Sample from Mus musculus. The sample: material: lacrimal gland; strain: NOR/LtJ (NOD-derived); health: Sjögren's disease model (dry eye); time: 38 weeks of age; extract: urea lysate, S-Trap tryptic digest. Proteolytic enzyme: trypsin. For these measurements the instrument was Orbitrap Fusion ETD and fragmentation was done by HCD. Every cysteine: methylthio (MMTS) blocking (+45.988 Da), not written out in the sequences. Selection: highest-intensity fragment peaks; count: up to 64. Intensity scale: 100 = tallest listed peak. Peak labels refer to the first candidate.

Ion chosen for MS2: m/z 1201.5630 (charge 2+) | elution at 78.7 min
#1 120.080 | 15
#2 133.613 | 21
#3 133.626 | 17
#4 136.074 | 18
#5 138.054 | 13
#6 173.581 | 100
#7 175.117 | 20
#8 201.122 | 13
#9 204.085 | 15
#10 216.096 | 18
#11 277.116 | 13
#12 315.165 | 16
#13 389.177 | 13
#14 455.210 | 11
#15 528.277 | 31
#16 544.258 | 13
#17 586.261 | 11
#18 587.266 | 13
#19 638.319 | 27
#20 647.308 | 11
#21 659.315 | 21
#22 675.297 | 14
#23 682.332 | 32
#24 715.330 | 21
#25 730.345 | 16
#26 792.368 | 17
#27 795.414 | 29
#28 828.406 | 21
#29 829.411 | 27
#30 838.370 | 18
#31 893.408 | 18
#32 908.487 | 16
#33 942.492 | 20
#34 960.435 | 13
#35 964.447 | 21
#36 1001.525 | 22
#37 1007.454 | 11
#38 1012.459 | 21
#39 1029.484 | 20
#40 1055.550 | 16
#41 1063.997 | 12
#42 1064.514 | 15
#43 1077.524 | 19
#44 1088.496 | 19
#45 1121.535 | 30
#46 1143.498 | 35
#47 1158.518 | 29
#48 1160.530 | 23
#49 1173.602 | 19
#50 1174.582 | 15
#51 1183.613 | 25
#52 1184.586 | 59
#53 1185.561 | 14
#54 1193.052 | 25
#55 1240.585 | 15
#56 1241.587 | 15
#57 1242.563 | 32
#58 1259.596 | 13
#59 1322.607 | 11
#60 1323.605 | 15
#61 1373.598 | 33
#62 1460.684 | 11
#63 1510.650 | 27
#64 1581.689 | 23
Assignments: y1+ (175.117) | y5+ (638.319) | y9+ (1012.459) | y10+ (1143.498) | y11+ (1242.563) | y12+ (1373.598) | y13+ (1510.650) | y14+ (1581.689) | b2+ (277.116) | b10+ (1029.484) | b11+ (1160.530) | b12+ (1259.596) | b12-H2O+ (1241.587) | b14-H2O++ (715.330) | F immonium (120.080)
Hits:
1. FELGSSSIAHMVMGTTDQFSTR | strong, 90%
Calculated monoisotopic mass: 2401.1042 Da; Mass error: +3.0 ppm; Intensity explained: 25%; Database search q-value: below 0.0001; Protein's organism: Mus musculus; Measured neutral mass: 2401.111 Da; Residues whose order the peaks leave open: F1-E2, L3-I8, G14-D17, Q18-T21